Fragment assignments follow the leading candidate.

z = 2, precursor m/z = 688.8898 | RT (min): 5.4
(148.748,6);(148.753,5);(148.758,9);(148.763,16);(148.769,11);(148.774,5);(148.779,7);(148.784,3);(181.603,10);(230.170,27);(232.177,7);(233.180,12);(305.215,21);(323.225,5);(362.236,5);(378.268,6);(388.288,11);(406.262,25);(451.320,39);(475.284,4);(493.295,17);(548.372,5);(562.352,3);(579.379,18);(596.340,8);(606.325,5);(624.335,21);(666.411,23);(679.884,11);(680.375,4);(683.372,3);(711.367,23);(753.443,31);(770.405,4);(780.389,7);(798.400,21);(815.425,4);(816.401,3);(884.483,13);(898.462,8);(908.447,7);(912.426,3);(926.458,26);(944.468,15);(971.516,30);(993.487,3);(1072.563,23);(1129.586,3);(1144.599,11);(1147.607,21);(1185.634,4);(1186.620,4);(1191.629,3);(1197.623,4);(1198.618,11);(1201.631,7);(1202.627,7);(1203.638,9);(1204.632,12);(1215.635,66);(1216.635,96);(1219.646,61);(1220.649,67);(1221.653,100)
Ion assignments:
- y1, 451.320
- y2, 579.379
- y3, 666.411
- y4, 753.443
- y5, 884.483
- y6, 971.516
- b1, 406.262
- b2, 493.295
- b3, 624.335
- b4, 711.367
- b5, 798.400
- b6, 926.458
- y2-NH3, 562.352
- b2-H2O, 475.284
- b3-H2O, 606.325
- b5-H2O, 780.389
- b6-H2O, 908.447
- a1, 378.268
- a3, 596.340
- a4, 683.372
- a5, 770.405
- a6, 898.462
- prec-H2O++, 679.884
- prec-NH3++, 680.375
- intact tag, 305.215
Matches:
#1 [+304.2071]-TSMSSQK[+304.2071] [high, 99%]
PTMs: a TMTpro tag on the N-terminus and a TMTpro tag on K7; Calculated mass: 1375.7626 Da; From protein: Transforming acidic coiled-coil-containing protein 1 (Tacc1, Q6Y685); Species: Mus musculus

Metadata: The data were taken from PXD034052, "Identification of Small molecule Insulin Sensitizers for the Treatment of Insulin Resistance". Sample: Mus musculus. Sample details: multiplex: pooled TMTpro-16plex channels of mixed experimental conditions. The protein sample was treated with trypsin for digestion. The instrument in this experiment was Orbitrap Eclipse; ions were fragmented by HCD.